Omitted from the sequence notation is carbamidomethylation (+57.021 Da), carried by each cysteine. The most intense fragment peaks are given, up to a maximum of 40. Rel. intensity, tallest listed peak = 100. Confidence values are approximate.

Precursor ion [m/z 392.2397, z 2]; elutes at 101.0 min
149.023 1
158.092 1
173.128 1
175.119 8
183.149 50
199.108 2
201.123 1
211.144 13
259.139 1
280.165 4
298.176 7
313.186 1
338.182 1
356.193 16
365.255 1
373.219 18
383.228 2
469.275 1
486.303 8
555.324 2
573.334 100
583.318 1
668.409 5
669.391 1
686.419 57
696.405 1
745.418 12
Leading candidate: PLSLPTR, probability 99%
Formula: C35H62N10O10; Error: -0.2 ppm; Matched intensity: 94%; Bond coverage: 5 of 6; Organism: Saccharomyces cerevisiae; Peptide ends: one end was not made by the enzyme; Order not fixed by the main ion series: P5-T6
Assigned peaks: 573.334: y5; 686.419: y6; 183.149: a2; 373.219: y3; 356.193: y3-NH3; 211.144: b2; 486.303: y4; 175.119: y1; 298.176: b3; 668.409: y6-H2O; 280.165: b3-H2O; 555.324: y5-H2O; 199.108: internal PT; 259.139: y2-NH3; 469.275: y4-NH3; 201.123: internal LS; 173.128: internal LS-CO; 669.391: y6-NH3; 158.092: y1-NH3

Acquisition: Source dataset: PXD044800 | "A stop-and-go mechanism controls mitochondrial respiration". Taxonomy: Saccharomyces cerevisiae. The protein sample was treated with trypsin for digestion. Spectra from Orbitrap Exploris 480.